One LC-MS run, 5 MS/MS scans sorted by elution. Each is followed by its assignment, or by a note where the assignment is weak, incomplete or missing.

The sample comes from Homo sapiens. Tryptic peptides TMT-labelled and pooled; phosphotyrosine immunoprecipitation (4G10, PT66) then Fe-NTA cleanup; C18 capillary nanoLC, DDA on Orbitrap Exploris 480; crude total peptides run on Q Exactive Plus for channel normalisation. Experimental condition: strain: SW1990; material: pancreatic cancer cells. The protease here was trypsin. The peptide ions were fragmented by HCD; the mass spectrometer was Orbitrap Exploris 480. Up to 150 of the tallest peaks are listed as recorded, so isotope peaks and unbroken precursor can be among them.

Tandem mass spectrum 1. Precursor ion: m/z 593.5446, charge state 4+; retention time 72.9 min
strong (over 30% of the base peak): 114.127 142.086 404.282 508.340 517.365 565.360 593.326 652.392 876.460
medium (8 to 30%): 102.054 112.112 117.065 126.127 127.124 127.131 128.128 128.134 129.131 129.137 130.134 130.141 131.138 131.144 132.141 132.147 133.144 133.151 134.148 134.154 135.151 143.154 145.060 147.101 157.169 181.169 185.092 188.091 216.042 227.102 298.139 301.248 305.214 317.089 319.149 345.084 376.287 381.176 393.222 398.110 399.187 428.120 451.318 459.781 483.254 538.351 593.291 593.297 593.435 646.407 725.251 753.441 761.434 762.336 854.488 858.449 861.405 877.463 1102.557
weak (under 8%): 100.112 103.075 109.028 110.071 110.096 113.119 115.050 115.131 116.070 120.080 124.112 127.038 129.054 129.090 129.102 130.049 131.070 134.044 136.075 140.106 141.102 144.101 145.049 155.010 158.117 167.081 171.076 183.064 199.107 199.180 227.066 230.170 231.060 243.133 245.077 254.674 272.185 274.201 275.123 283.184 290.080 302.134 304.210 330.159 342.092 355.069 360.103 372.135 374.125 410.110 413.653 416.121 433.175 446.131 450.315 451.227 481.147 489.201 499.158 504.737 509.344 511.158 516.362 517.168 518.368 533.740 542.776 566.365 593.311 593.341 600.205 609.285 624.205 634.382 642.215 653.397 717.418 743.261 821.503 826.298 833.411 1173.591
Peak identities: 876.460 b(5) | 404.282 b(1) | 565.360 y(3) | 508.340 y(2) | 652.392 y(4) | 517.365 b(2) | 451.318 y(1) | 132.147 reporter ion | 646.407 b(3) | 133.151 reporter ion | 102.054 immonium E | 216.042 immonium Y(ph) | 127.124 reporter ion | 761.434 b(4) | 134.154 reporter ion | 126.127 reporter ion | 127.131 reporter ion | 133.144 reporter ion | 134.148 reporter ion | 128.128 reporter ion | 131.144 reporter ion | 129.131 reporter ion | 135.151 reporter ion | 753.441 y(5) | 858.449 b(5)-18 | 128.134 reporter ion | 428.120 int(TY(+79.97)T-18) | 130.134 reporter ion | 130.141 reporter ion | 298.139 int(PEA) | 877.463 b(5) 13C | 129.137 reporter ion | 132.141 reporter ion | 131.138 reporter ion | 1102.557 b(7) | 398.110 int(ATY(+79.97)-18) | 854.488 y(6) | 305.214 cleaved tag | 376.287 a(1) | 399.187 int(PEAT) | 642.215 int(PEATY(+79.97)) | 416.121 int(ATY(+79.97)) | 342.092 int(EDD-18) | 518.368 b(2) 13C | 653.397 y(4) 13C | 509.344 y(2) 13C | 566.365 y(3) 13C | 1173.591 b(8) | 136.075 immonium Y | 446.131 int(TY(+79.97)T) | 254.674 y(2)^2 | 283.184 y(3)^2 | 360.103 int(EDD) | 634.382 y(4)-18 | 517.168 int(ATY(+79.97)T) | 302.134 int(EAT) | 743.261 int(PEATY(+79.97)T)
Leading candidate: (+304.21)-VLEDDPEATY(+79.97)TTSGGK(+304.21), probability 75%; alternatively (+304.21)-VLEDDPEAT(+79.97)YTTSGGK(+304.21), probability 20%
The site of the modification is ambiguous.

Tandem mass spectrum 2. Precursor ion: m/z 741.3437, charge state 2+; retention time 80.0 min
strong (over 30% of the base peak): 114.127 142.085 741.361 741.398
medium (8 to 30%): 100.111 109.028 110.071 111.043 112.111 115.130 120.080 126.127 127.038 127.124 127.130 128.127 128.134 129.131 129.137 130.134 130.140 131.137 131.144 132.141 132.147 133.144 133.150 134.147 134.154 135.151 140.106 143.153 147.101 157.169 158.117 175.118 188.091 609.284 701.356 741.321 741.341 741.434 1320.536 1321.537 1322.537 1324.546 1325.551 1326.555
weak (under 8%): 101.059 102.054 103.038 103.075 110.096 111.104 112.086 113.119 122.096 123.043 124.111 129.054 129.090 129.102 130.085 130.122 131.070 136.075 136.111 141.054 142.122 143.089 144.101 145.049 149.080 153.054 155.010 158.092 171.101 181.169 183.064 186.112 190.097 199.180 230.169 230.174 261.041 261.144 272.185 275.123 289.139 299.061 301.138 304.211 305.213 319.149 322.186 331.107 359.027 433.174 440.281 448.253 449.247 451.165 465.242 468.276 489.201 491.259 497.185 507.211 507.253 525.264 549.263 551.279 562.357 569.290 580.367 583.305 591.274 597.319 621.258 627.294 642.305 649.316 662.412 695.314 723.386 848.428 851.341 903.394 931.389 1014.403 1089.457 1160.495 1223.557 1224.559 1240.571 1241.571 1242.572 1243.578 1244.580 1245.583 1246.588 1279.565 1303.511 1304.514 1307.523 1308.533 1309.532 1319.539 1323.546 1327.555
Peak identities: 131.144 reporter ion | 132.147 reporter ion | 132.141 reporter ion | 133.144 reporter ion | 130.134 reporter ion | 131.137 reporter ion | 128.134 reporter ion | 128.127 reporter ion | 130.140 reporter ion | 741.341 prec^2 | 129.131 reporter ion | 134.154 reporter ion | 129.137 reporter ion | 126.127 reporter ion | 127.124 reporter ion | 134.147 reporter ion | 133.150 reporter ion | 135.151 reporter ion | 120.080 immonium F | 127.130 reporter ion | 175.118 y(1) | 1014.403 y(8) | 468.276 b(1) | 136.075 immonium Y | 931.389 b(4) | 851.341 y(7) | 1089.457 b(6) | 305.213 cleaved tag | 112.086 immonium R-17 | 158.092 y(1)-17 | 1160.495 b(7) | 440.281 a(1) | 903.394 a(4) | 322.186 y(2)
Leading candidate: (+304.21)-YYGY(+79.97)TGAFR, probability 85%; alternatively something else, probability 15%
Error: +1.1 ppm; Order not shown by the fragments: G3-Y4, T5-G6

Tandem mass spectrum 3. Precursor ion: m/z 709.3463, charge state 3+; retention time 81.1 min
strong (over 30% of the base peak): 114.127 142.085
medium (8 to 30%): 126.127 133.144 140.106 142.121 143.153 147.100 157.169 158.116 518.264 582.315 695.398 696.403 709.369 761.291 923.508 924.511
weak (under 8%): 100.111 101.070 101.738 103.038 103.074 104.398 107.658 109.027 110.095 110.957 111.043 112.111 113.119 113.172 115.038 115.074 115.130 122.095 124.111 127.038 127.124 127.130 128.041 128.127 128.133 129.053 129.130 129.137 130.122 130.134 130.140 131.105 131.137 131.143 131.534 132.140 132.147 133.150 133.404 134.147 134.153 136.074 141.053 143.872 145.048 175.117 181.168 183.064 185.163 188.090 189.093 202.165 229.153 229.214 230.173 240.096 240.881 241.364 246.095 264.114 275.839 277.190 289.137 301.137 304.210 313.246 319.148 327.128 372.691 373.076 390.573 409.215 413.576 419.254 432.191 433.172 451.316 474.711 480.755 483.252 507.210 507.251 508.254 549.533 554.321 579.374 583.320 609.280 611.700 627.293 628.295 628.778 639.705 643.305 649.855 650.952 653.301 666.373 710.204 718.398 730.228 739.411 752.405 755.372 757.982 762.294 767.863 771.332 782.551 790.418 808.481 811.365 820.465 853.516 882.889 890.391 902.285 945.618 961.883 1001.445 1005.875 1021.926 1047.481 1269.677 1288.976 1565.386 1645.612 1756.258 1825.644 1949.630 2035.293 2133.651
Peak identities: 695.398 b(3) | 761.291 y(6) | 582.315 b(2) | 126.127 reporter ion | 518.264 y(5) | 133.144 reporter ion | 923.508 b(5) | 696.403 b(3) 13C | 419.254 b(1) | 136.074 immonium Y | 127.130 reporter ion | 127.124 reporter ion | 808.481 b(4) | 131.143 reporter ion | 130.140 reporter ion | 101.070 immonium Q | 130.134 reporter ion | 128.127 reporter ion | 133.150 reporter ion | 134.153 reporter ion | 762.294 y(6) 13C | 554.321 a(2) | 583.320 b(2) 13C | 175.117 y(1) | 132.140 reporter ion | 129.137 reporter ion | 128.133 reporter ion | 129.130 reporter ion | 132.147 reporter ion | 131.137 reporter ion | 134.147 reporter ion
Leading candidate: (+304.21)-NYILDQTNVY(+79.97)GSAQR, probability 99%
Error: +0.2 ppm; Order not shown by the fragments: Q6-V9, G11-Q14

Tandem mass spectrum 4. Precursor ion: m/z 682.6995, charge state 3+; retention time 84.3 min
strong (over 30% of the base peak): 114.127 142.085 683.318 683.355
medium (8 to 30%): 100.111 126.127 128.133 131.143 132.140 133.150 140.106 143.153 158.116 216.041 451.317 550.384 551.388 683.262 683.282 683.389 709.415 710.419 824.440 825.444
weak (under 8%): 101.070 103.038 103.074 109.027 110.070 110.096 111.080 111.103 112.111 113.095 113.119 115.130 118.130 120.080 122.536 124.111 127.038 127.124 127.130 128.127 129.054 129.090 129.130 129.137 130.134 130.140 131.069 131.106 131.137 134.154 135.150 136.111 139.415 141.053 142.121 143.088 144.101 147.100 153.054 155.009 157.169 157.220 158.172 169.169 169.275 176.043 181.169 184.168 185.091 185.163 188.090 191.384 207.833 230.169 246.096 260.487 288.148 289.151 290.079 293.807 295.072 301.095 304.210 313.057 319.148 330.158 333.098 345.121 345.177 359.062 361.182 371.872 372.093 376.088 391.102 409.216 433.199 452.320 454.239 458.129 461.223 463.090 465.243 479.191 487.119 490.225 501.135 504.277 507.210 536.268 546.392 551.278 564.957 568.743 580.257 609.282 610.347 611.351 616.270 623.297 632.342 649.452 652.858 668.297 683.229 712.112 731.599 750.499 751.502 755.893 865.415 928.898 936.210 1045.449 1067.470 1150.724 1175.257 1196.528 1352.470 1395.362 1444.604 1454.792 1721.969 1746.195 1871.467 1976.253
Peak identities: 216.041 immonium Y(ph) | 550.384 y(2) | 824.440 b(5) | 451.317 y(1) | 709.415 b(4) | 825.444 b(5) 13C | 132.140 reporter ion | 133.150 reporter ion | 128.133 reporter ion | 131.143 reporter ion | 551.388 y(2) 13C | 126.127 reporter ion | 710.419 b(4) 13C | 610.347 b(3) | 128.127 reporter ion | 131.137 reporter ion | 130.140 reporter ion | 129.137 reporter ion | 611.351 b(3) 13C | 101.070 immonium Q | 120.080 immonium F | 649.452 y(3) | 129.130 reporter ion | 1067.470 b(6) | 135.150 reporter ion | 134.154 reporter ion | 130.134 reporter ion | 750.499 y(4) | 127.130 reporter ion | 127.124 reporter ion | 452.320 y(1) 13C
Leading candidate: (+304.21)-GTFVDY(+79.97)QTTVVK(+304.21), probability 99%
Error: +1.7 ppm; Order not shown by the fragments: G1-F3, Q7-T8

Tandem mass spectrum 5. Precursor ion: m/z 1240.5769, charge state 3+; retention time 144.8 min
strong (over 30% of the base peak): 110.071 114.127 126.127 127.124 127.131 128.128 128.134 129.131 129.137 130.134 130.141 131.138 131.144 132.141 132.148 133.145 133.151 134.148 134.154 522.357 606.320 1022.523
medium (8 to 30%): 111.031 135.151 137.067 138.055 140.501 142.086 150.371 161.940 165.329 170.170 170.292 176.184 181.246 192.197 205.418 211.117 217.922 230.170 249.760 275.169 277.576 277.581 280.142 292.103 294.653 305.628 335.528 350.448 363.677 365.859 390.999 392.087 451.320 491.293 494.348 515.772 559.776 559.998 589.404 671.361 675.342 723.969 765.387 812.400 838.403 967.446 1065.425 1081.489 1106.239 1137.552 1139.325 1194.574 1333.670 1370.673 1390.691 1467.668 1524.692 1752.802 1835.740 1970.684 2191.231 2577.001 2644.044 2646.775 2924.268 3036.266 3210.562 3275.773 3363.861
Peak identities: 128.128 reporter ion | 129.131 reporter ion | 128.134 reporter ion | 131.144 reporter ion | 126.127 reporter ion | 130.141 reporter ion | 129.137 reporter ion | 130.134 reporter ion | 110.071 immonium H | 131.138 reporter ion | 134.148 reporter ion | 133.145 reporter ion | 132.148 reporter ion | 127.131 reporter ion | 133.151 reporter ion | 1022.523 y(6) | 132.141 reporter ion | 134.154 reporter ion | 127.124 reporter ion | 606.320 b(2) | 522.357 y(2) | 491.293 b(1) | 135.151 reporter ion | 1137.552 y(7) | 451.320 y(1) | 765.387 y(3) | 1390.691 y(10) | 838.403 b(4)-98 | 967.446 b(5)-98 | 1194.574 b(7)-98 | 1065.425 b(5) | 1752.802 b(13)-98 | 1081.489 b(6)-98 | 1467.668 b(10)-98 | 1524.692 b(11)-98 | 675.342 b(3)-98 | 1333.670 y(9)
Leading candidate: (+304.21)-WDS(+79.97)YENLSADGEVLHTQGPVDGSLY(+79.97)AK(+304.21), probability 99%
Error: -0.0 ppm; Order not shown by the fragments: S3-E5, N6-Q17, P19-V20, G22-L24